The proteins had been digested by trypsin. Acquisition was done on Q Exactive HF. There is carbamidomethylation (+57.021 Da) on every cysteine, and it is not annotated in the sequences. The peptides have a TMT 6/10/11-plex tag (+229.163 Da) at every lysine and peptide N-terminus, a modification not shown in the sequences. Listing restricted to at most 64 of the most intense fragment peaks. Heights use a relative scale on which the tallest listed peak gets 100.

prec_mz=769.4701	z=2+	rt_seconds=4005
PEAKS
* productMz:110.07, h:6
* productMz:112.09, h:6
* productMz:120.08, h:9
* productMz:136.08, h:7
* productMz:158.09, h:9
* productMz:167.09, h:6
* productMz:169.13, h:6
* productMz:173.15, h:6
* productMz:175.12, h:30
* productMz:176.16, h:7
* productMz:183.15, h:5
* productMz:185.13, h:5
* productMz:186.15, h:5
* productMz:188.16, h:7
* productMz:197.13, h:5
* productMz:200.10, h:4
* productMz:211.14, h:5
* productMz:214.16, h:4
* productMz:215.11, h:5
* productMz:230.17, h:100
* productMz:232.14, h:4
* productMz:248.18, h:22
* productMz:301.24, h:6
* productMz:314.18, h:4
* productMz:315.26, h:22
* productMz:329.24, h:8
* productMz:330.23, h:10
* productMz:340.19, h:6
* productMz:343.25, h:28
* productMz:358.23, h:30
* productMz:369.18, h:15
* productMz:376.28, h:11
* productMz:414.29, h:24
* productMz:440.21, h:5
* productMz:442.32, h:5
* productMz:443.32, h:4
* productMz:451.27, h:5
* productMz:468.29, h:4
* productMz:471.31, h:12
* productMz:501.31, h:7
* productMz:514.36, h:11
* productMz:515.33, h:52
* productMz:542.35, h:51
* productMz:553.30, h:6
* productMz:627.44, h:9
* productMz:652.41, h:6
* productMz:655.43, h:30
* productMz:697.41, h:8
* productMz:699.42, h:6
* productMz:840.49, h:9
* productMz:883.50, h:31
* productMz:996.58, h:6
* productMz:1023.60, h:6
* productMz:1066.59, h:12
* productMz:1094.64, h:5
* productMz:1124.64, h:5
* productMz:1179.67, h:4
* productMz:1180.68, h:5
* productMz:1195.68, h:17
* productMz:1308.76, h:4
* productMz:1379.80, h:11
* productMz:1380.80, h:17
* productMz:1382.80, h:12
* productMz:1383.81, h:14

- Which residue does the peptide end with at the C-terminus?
  That is arginine (R).

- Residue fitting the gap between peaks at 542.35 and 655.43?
  That is a gap of 113.08, so it matches leucine or isoleucine (L/I) (residue mass 113.08).

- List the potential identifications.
  IAQIPVGDALVGR
How sure: very high
Lower-ranked matches: -

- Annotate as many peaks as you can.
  {"y1": 175.12, "y2": 232.14, "y5": 515.33, "y9": 883.50, "y10": 996.58, "y11": 1124.64, "y12": 1195.68, "b1": 343.25, "b2": 414.29, "b3": 542.35, "b4": 655.43, "b8": 1023.60, "b9": 1094.64, "y1-NH3": 158.09, "y2-NH3": 215.11, "y3-NH3": 314.18, "a1": 315.26, "a3": 514.36, "a4": 627.44, "internal PV-CO": 169.13, "internal IP-CO": 183.15, "internal AL": 185.13, "internal PV": 197.13, "internal AQ": 200.10, "internal IP": 211.14, "internal PVGD": 369.18, "internal PVGDA": 440.21, "internal PVGDAL": 553.30, "imm(R-NH3)": 112.09, "tag ion": 230.17}
Probably co-isolated: QLPEPLEAAIAR [z=2] - b2 471.31, y5 501.31, b4 697.41, y8 840.49, y10 1066.59, y11 1179.67